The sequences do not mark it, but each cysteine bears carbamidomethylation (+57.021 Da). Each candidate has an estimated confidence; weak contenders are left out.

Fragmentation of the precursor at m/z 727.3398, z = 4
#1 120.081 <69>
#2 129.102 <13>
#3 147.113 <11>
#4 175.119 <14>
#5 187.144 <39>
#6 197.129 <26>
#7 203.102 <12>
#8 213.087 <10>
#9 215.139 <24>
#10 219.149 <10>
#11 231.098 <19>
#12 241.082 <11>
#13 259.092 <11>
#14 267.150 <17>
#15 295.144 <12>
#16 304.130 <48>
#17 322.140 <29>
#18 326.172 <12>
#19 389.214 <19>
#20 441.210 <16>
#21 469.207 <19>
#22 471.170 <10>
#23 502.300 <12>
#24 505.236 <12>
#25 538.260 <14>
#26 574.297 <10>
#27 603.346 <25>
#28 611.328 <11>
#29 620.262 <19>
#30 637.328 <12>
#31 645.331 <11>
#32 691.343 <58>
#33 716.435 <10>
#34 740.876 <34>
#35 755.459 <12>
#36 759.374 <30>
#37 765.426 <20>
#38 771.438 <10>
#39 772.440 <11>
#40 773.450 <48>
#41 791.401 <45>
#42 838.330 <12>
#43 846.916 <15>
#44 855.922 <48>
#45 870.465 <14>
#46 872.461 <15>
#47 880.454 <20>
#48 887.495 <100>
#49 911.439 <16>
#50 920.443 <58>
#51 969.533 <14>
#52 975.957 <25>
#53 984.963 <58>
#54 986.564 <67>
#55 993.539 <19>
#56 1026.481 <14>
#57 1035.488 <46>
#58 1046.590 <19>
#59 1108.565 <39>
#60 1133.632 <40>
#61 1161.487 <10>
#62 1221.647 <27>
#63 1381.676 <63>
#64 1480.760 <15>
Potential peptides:
1. RPIIQFVESVDDKGSSYFSMDSGEGR (0.60)
2. SLPEDDTSMAILSMLQDM(ox)NFINNYK (0.05)
Neutral mass: 2905.330 Da
Fragment assignments under the best match:
120.081  imm. F
175.119  y1
505.236  y5
620.262  y6
755.459  b6
838.330  y8
Another precursor seems to contribute: SSFFVNGLTLGGQK/2 at m/z 727.89, with y1 147.113, b3 322.140, y4 389.214, b4 469.207, y5 502.300, y6 603.346, y8 773.450, y9 887.495, y10 986.564, y11 1133.632

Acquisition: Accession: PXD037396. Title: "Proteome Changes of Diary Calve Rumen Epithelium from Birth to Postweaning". Organism(s): Bos taurus. The sample: strain: Holstein; material: rumen epithelium. Proteolysis was carried out with trypsin. Acquired on Q Exactive HF with HCD.